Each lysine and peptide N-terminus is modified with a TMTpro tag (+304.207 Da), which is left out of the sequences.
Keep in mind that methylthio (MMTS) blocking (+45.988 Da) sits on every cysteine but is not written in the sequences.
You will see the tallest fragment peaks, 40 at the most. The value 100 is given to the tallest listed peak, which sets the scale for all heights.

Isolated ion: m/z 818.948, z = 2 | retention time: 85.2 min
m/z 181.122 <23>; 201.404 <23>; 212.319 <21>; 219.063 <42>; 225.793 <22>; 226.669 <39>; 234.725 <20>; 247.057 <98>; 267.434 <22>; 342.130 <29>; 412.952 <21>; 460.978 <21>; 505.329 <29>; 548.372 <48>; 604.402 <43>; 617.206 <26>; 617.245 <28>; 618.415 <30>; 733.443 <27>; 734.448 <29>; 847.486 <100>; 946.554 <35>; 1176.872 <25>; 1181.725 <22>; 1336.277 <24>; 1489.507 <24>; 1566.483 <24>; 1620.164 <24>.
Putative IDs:
1. LSVENVPCIVTL	moderate
Neutral mass: 1635.881 Da
Peaks accounted for: b2 at 505.329, b3 at 604.402, b4 at 733.443, b5 at 847.486, b6 at 946.554

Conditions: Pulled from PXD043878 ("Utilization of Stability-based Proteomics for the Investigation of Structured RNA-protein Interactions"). The sample originates from Homo sapiens. Sample details: strain: LNCaP; material: nuclear lysate. Cleaved with trypsin. Instrument and fragmentation method: Orbitrap Exploris 480, HCD.